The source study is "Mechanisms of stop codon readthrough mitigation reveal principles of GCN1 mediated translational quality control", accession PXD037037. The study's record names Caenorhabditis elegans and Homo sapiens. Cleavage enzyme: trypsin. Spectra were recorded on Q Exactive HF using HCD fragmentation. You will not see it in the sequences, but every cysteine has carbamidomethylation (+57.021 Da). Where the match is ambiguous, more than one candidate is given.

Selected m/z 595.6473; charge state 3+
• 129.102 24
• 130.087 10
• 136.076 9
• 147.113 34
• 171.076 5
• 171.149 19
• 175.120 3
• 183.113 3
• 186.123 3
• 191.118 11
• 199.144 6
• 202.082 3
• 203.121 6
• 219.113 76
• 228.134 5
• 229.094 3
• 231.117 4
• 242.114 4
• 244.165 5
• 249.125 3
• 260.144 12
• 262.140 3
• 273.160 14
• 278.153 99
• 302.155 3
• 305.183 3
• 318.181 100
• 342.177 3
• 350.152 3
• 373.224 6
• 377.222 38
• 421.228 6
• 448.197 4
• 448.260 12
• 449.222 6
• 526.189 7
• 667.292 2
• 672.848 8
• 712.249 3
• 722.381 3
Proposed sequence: INNVGQDINNRLESAK 0.90
Mods: none | Elemental formula: C73H125N25O27 | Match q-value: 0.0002 | Order not fixed by the main ion series: I1-N2, G5-E13, S14-A15
Annotated peaks: y1 at 147.113, y3 at 305.183, y12 2+ at 672.848, y13 2+ at 722.381, b2 at 228.134, b3 at 342.177, y1-H2O at 129.102, y1-NH3 at 130.087